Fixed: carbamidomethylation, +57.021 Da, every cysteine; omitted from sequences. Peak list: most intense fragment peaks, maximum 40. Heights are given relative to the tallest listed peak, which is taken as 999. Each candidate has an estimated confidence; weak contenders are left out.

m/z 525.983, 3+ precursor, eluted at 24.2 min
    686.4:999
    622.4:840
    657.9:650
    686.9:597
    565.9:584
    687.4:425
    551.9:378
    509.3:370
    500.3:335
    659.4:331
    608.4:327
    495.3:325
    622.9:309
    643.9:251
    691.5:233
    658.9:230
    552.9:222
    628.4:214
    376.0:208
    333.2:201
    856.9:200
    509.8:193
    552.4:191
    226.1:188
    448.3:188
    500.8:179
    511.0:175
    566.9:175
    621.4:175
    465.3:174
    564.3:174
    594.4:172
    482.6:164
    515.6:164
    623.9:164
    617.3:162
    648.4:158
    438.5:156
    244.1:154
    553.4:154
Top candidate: IAKKIHPQTIIAGW
Conf.: strong, 90%
Modified residues: none
Elemental formula: C75H122N20O17
Monoisotopic mass: 1574.9297 Da
Explained intensity: 38%
Bonds covered: 6 of 13
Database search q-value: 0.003
Protein match: T-complex protein 1 subunit beta (CCT2, P78371)
Position in protein: 117-130
Organism: Homo sapiens
Residues the ladder does not order: I1-H6, P7-T9
Fragment annotation:
| m/z | ion |
|---|---|
| 244.1 | y2-H2O+ |
| 333.2 | y3+ |
| 500.3 | b9-H2O++ |
| 509.3 | b9++ |
| 565.9 | b10++ |
| 622.4 | b11++ |
| 657.9 | b12++ |
| 686.4 | b13++ |
| 691.5 | b6+ |

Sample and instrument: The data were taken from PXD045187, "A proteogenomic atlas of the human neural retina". This sample is of Homo sapiens origin. Sample conditions: material: neural retina; clinical group: healthy (no visual impairment). The enzyme used for digestion was chymotrypsin. Data were collected on timsTOF Pro 2. Expect fragment mass errors of up to 0.5 m/z.